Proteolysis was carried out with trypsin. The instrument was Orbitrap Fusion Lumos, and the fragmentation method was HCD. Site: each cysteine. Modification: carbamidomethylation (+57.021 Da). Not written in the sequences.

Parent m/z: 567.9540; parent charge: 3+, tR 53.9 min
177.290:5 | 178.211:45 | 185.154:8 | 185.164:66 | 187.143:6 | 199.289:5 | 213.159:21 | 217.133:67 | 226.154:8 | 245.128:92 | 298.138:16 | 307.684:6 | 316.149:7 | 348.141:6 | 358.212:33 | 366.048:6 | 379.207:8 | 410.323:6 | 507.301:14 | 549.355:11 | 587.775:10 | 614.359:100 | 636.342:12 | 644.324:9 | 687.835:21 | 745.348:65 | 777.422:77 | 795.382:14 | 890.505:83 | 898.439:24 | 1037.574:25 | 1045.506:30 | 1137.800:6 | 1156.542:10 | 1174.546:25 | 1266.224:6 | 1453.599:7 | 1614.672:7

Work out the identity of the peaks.
m/z 185.16: a2
m/z 213.16: b2
m/z 298.14: int(DSI-H2O)
m/z 316.15: int(DSI)
m/z 379.21: y3
m/z 507.30: y4
m/z 587.78: y9^2+
m/z 636.34: y5
m/z 644.32: y10^2+
m/z 687.84: y11^2+
m/z 745.35: y12^2+
m/z 898.44: y7
m/z 1045.51: y8
m/z 1156.54: y9-H2O
m/z 1174.55: y9

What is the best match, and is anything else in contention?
{"LVDSIEFDFEKFGR": 0.99}

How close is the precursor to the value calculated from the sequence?
m/z calculated: 567.9543. Resulting error: -0.5 ppm.

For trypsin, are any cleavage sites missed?
Cleavage did not occur after K11; the total is 1.

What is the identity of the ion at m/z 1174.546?
m/z 1174.546 is due to y9, that is, the last 9 residues (EFDFEKFGR), charge 1+.

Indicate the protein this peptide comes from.
O-methyltransferase Omt (omt, I7GBD4), residues 49 to 62.